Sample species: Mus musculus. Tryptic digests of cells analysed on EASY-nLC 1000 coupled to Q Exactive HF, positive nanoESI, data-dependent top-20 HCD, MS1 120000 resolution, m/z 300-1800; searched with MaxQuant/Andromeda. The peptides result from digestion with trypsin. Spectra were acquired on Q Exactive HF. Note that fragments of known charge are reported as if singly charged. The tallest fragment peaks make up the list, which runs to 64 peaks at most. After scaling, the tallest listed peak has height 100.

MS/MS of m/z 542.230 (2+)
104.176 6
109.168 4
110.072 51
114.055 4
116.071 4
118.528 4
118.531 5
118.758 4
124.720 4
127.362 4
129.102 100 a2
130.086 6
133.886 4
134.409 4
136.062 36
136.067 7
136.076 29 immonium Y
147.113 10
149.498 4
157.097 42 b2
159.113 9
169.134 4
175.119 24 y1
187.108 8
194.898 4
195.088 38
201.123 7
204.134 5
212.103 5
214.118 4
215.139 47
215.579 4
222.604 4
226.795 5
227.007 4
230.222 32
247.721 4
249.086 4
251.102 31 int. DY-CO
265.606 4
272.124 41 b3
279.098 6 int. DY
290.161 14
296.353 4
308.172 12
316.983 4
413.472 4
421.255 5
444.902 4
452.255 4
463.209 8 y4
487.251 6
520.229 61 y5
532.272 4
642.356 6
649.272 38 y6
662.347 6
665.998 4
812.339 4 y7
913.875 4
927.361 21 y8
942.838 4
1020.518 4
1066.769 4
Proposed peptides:
  GVDYEGGGC[Propionamide]R: 70%
  something else: 30%